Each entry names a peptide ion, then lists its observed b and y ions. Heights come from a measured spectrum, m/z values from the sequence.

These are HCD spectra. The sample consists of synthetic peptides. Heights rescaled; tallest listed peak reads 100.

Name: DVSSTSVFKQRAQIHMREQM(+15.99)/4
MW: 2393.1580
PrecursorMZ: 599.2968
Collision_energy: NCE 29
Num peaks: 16
166.0532 6 y1+
215.1026 13 b2+
302.1347 2 b3+
424.1811 1 y6++
573.6241 1 y13+++
606.6469 1 y14+++
635.6576 5 y15+++
669.3401 8 y16+++
698.3508 13 y17+++
722.3508 7 y11++
727.3615 100 y18+++
786.3983 2 y12++
859.9325 5 y13++
909.4667 1 y14++
952.9827 2 y15++
1003.5066 1 y16++

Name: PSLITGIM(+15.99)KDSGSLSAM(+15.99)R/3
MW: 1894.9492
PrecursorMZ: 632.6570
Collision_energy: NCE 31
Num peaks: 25
175.1190 21 y1+
185.0921 88 b2+
298.1761 100 b3+
393.1915 5 y3+
411.2602 26 b4+
480.2235 34 y4+
512.3079 9 b5+
534.2611 17 y10++
536.7890 4 b10++
569.3293 12 b6+
593.3076 12 y5+
607.7788 22 y11++
652.3317 3 b13++
664.3209 14 y12++
680.3396 18 y6+
682.4134 8 b7+
692.8316 48 y13++
737.3610 24 y7+
743.3554 96 y14++
799.8975 49 y15++
856.4395 42 y16++
899.9555 48 y17++
939.4200 41 y9+
1067.5150 16 y10+
1214.5504 4 y11+

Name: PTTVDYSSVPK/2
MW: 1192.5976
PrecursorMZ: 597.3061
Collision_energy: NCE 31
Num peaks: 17
147.1128 17 y1+
199.1077 37 b2+
244.1656 100 y2+
300.1554 12 b3+
343.2340 6 y3+
399.2238 6 b4+
430.2660 4 y4+
514.2507 14 b5+
517.2980 7 y5+
548.7797 3 y10++
680.3614 14 y6+
795.3883 33 y7+
851.3781 3 b8+
894.4567 21 y8+
950.4465 3 b9+
995.5044 54 y9+
1096.5521 30 y10+

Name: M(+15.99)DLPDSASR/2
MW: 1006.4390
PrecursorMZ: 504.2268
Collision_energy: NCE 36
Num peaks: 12
175.1190 6 y1+
262.1510 2 y2+
263.0696 46 b2+
316.6536 10 y6++
333.1881 2 y3+
373.1956 1 y7++
376.1537 21 b3+
420.2201 37 y4+
535.2471 11 y5+
632.2998 100 y6+
745.3839 12 y7+
860.4108 6 y8+

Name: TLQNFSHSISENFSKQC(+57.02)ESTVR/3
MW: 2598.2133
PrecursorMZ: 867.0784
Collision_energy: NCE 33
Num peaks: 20
175.1190 54 y1+
215.1390 43 b2+
343.1976 24 b3+
440.2031 20 y7++
457.2405 18 b4+
462.2671 30 y4+
547.7666 21 y9++
591.3097 22 y5+
751.3403 71 y6+
786.3596 34 y13++
828.3999 28 b7+
879.3989 100 y7+
886.4176 39 y15++
954.9471 42 y16++
998.4631 33 y17++
1007.4938 23 y8+
1028.5160 20 b9+
1071.9973 28 y18++
1094.5259 71 y9+
1571.7118 40 y13+

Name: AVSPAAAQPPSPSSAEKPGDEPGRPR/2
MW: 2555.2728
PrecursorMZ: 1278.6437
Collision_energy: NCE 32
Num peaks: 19
272.1717 9 y2+
497.2718 7 b6+
568.3090 7 b7+
582.3470 40 y5+
696.3675 12 b8+
711.3896 100 y6+
882.4372 4 y17++
930.9636 35 y18++
980.4908 12 y9+
1108.5858 12 y10+
1150.0750 9 y23++
1193.5909 6 y24++
1248.6219 7 b14+
1448.7015 4 b16+
1576.7965 4 b17+
1579.7823 5 y15+
1845.8977 33 b20+
1860.9199 5 y18+
1974.9403 7 b21+

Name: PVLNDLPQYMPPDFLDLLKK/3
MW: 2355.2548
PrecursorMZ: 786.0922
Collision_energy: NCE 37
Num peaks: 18
147.1128 38 y1+
197.1284 56 b2+
275.2078 31 y2+
310.2125 15 b3+
388.2918 12 y3+
424.2554 18 b4+
501.3759 20 y4+
539.2824 64 b5+
544.8212 17 y9++
593.3475 55 y10++
616.4028 9 y5+
652.3665 87 b6+
749.4192 13 b7+
876.5553 24 y7+
877.4778 46 b8+
991.5823 20 y8+
1088.6350 49 y9+
1185.6877 100 y10+

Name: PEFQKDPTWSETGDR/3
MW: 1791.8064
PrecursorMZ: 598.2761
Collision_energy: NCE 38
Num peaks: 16
175.1190 58 y1+
227.1026 81 b2+
347.1674 16 y3+
373.1794 12 b6++
374.1711 18 b3+
448.2150 48 y4+
502.2296 14 b4+
524.7383 9 y9++
577.2576 26 y5+
646.2993 17 y11++
664.2897 100 y6+
745.3515 14 b6+
850.3690 57 y7+
951.4166 16 y8+
1048.4694 59 y9+
1163.4963 13 y10+

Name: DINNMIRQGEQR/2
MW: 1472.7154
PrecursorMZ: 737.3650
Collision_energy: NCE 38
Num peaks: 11
175.1190 100 y1+
229.1183 28 b2+
303.1775 59 y2+
343.1612 23 b3+
387.2043 7 y6++
457.2041 22 b4+
489.2416 29 y4+
588.2446 9 b5+
617.3002 31 y5+
679.8515 72 y11++
1171.5525 23 b10+

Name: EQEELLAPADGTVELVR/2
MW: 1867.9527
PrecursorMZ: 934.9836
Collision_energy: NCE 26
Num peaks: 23
175.1190 2 y1+
258.1085 4 b2+
274.1874 1 y2+
387.1510 3 b3+
387.2714 1 y3+
516.1936 5 b4+
516.3140 1 y4+
528.7878 1 y10++
564.3064 1 y11++
615.3824 1 y5+
629.2777 9 b5+
716.4301 1 y6+
742.3618 13 b6+
773.4516 4 y7+
813.3989 20 b7+
888.4785 2 y8+
959.5156 1 y9+
1056.5684 100 y10+
1127.6055 39 y11+
1240.6896 16 y12+
1353.7737 4 y13+
1482.8163 2 y14+
1611.8589 1 y15+

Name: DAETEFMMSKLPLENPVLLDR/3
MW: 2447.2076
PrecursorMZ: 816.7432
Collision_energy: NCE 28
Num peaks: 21
175.1190 17 y1+
187.0713 29 b2+
316.1139 22 b3+
356.7213 21 y6++
417.1616 12 b4+
516.3140 18 y4+
546.2042 13 b5+
583.3324 65 y10++
712.4352 73 y6+
747.4379 29 y13++
812.9582 40 y14++
826.4781 48 y7+
878.4785 42 y15++
952.0126 63 y16++
955.5208 33 y8+
1016.5339 20 y17++
1067.0577 37 y18++
1068.6047 16 y9+
1131.5791 14 y19++
1165.6576 100 y10+
1283.5647 25 b11+

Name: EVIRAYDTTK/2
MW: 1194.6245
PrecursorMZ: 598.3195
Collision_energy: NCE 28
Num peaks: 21
147.1128 43 y1+
229.1183 7 b2+
248.1605 27 y2+
342.2024 1 b3+
349.2082 65 y3+
424.2191 1 b7++
464.2351 7 y4+
474.7429 3 b8++
484.2640 5 y8++
498.3035 5 b4+
533.7982 14 y9++
569.3406 3 b5+
627.2985 4 y5+
698.3356 7 y6+
732.4039 9 b6+
847.4308 100 b7+
854.4366 3 y7+
948.4785 34 b8+
967.5208 8 y8+
1049.5262 38 b9+
1066.5891 4 y9+

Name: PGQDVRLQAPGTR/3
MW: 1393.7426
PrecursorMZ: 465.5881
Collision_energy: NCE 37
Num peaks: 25
155.0815 9 b2+
175.1190 20 y1+
215.6241 3 y4++
276.1666 1 y2+
283.1401 4 b3+
327.1719 2 b6++
333.1881 3 y3+
398.1670 6 b4+
430.2408 20 y4+
447.7432 1 b8++
449.7645 4 y8++
483.2618 2 b9++
497.2354 1 b5+
499.2987 100 y9++
501.2780 11 y5+
556.8122 12 y10++
610.8228 1 b12++
620.8415 13 y11++
629.3365 9 y6+
649.3522 97 y12++
653.3365 1 b6+
742.4206 14 y7+
766.4206 1 b7+
894.4792 1 b8+
965.5163 1 b9+

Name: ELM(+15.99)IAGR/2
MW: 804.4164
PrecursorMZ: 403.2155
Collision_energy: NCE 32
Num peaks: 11
175.1190 17 y1+
208.6344 1 y4++
232.1404 38 y2+
243.1339 5 b2+
282.1521 5 y5++
303.1775 100 y3+
338.6942 2 y6++
390.1693 3 b3+
416.2616 89 y4+
563.2970 27 y5+
676.3810 1 y6+